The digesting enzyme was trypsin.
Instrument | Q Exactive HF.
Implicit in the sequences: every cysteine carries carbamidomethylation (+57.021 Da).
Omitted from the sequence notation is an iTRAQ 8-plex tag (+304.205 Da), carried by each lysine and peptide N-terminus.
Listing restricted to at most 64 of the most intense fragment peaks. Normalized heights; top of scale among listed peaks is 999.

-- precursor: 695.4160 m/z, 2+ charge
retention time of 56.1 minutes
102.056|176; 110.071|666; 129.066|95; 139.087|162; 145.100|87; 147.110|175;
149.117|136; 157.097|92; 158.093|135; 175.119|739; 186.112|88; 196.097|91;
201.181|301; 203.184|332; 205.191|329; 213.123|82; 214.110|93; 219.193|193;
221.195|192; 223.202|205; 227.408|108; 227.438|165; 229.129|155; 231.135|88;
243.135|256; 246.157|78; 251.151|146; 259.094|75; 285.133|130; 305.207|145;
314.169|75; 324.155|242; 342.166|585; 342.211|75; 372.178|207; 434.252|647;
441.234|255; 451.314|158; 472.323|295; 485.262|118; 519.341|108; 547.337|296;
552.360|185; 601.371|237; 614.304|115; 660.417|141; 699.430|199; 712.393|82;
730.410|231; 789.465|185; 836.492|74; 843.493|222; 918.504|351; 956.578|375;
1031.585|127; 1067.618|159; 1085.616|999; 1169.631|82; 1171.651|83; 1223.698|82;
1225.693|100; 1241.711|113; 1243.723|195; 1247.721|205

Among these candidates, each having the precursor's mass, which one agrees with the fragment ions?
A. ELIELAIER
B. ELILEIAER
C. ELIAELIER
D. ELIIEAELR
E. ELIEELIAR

E = ELIEELIAR. Matched b and y ions: 9 for A, 7 for B, 7 for C, 7 for D and 13 for E.

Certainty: firm
Ions assigned:
102.056,imm(E)
158.093,y1-NH3
175.119,y1
229.129,y2-NH3
246.157,y2
342.211,y3-NH3
372.178,internal-IEE
434.252,b1
472.323,y4
485.262,internal-LIEE
519.341,a2
547.337,b2
601.371,y5
660.417,b3
712.393,y6-H2O
730.410,y6
789.465,b4
843.493,y7
918.504,b5
956.578,y8
1031.585,b6